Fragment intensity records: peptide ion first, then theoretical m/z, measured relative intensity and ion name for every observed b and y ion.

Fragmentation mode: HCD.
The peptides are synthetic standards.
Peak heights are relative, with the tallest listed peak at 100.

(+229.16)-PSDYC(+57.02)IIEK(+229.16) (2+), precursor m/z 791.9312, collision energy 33
327.223 1 [b1]
376.276 59 [y1]
414.255 12 [b2]
505.318 36 [y2]
529.282 100 [b3]
618.402 27 [y3]
692.345 13 [b4]
731.486 11 [y4]
852.376 19 [b5]
891.517 10 [y5]
965.460 17 [b6]
1054.580 30 [y6]
1078.544 13 [b7]
1169.607 4 [y7]
1207.587 12 [b8]
1256.639 4 [y8]

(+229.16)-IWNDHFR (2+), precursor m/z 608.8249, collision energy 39
175.119 43 [y1]
322.187 9 [y2]
343.254 33 [b1]
448.235 15 [b5^2]
459.246 100 [y3]
521.769 4 [b6^2]
529.334 10 [b2]
574.273 4 [y4]
643.377 10 [b3]
688.316 7 [y5]
758.403 78 [b4]
874.395 19 [y6]
895.462 10 [b5]

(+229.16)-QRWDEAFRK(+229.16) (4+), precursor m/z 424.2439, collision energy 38
120.081 55 [immonium F]
257.669 27 [b2^2]
340.226 6 [y3^2]
350.708 2 [b3^2]
358.229 24 [b1]
375.745 34 [y4^2]
376.276 53 [y1]
408.222 100 [b4^2]
440.266 60 [y5^2]
472.743 62 [b5^2]
497.780 46 [y6^2]
508.262 43 [b6^2]
581.796 17 [b7^2]
668.870 2 [y8^2]
1015.516 2 [b6]

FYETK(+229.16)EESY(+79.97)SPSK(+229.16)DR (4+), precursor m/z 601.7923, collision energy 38
175.119 71 [y1]
311.139 41 [b2]
416.248 27 [y5^2]
459.764 18 [y6^2]
581.279 17 [y7^2]
621.980 53 [y11^3]
622.306 45 [b8^2]
624.795 87 [y8^2]
655.663 85 [y12^3]
689.316 20 [y9^2]
698.677 100 [y13^3]
753.031 51 [y14^3]
753.837 32 [y10^2]

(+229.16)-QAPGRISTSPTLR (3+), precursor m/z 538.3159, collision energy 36
175.119 100 [y1]
243.655 5 [y4^2]
287.171 2 [y5^2]
288.203 7 [y2]
358.229 31 [b1]
370.224 52 [b5^2]
389.251 3 [y3]
426.766 2 [b6^2]
429.266 68 [b2]
470.282 5 [b7^2]
486.303 29 [y4]
515.804 3 [y9^2]
520.806 10 [b8^2]
526.319 3 [b3]
564.322 57 [b9^2]
573.336 29 [y5]
583.340 13 [b4]
592.841 19 [y11^2]
612.849 3 [b10^2]
628.359 34 [y12^2]
663.372 89 [b11^2]
674.383 29 [y6]
719.914 41 [b12^2]
761.415 59 [y7]
874.499 41 [y8]
1127.637 2 [b9]
1255.712 2 [y12]
1325.737 4 [b11]

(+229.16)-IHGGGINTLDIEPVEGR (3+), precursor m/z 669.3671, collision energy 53
175.119 32 [y1]
181.095 7 [y3^2]
232.140 56 [y2]
240.660 77 [b2^2]
269.171 61 [b3^2]
297.682 87 [b4^2]
326.192 65 [b5^2]
343.254 100 [b1]
361.183 15 [y3]
382.734 2 [b6^2]
400.219 4 [y7^2]
439.756 8 [b7^2]
460.251 10 [y4]
480.313 38 [b2]
537.335 19 [b3]
557.304 51 [y5]
594.356 33 [b4]
651.378 72 [b5]
686.347 6 [y6]
764.462 6 [b6]
799.431 8 [y7]
878.505 5 [b7]
914.458 4 [y8]

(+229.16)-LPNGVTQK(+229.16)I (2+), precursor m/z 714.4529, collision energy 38
343.254 100 [b1]
440.307 2 [b2]
489.360 13 [y2]
543.329 7 [y8^2]
554.350 3 [b3]
611.371 3 [b4]
617.418 9 [y3]
648.906 4 [b8^2]
710.440 4 [b5]
718.466 19 [y4]
811.488 2 [b6]
817.534 2 [y5]
874.556 21 [y6]
939.546 2 [b7]
988.599 3 [y7]
1085.652 35 [y8]

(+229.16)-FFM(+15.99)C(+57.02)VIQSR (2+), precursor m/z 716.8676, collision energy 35
175.119 66 [y1]
262.151 15 [y2]
377.239 100 [b1]
390.210 14 [y3]
503.294 14 [y4]
524.307 39 [b2]
602.362 21 [y5]
671.342 18 [b3]
762.393 27 [y6]
831.373 14 [b4]
909.428 3 [y7]
930.442 14 [b5]
1043.526 6 [b6]
1056.496 4 [y8]
1171.584 4 [b7]

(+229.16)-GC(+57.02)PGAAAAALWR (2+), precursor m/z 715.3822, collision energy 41
175.119 100 [y1]
287.192 48 [b1]
361.198 15 [y2]
447.222 54 [b2]
474.282 5 [y3]
544.275 4 [b3]
545.319 11 [y4]
601.297 28 [b4]
616.357 11 [y5]
672.334 55 [b5]
687.394 12 [y6]
743.371 46 [b6]
758.431 12 [y7]
814.408 44 [b7]
829.468 7 [y8]
885.445 54 [b8]
956.482 46 [b9]
983.542 59 [y10]
1069.566 8 [b10]
1143.573 11 [y11]
1255.646 10 [b11]

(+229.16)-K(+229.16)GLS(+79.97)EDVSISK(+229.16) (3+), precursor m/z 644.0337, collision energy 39
294.218 14 [b1^2]
322.728 20 [b2^2]
332.216 2 [y4^2]
376.276 73 [y1]
379.270 23 [b3^2]
463.308 100 [y2]
576.392 30 [y3]
584.804 6 [b6^2]
587.428 12 [b1]
663.424 55 [y4]
757.534 3 [b3]
762.492 25 [y5]
877.519 4 [y6]
1006.562 5 [y7]

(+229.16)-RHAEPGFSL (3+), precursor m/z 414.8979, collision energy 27
132.102 33 [y1]
219.134 26 [y2]
297.687 1 [b3^2]
362.209 17 [b4^2]
386.271 1 [b1]
410.735 3 [b5^2]
439.246 64 [b6^2]
512.780 100 [b7^2]
556.296 76 [b8^2]
723.410 4 [b4]
877.484 3 [b6]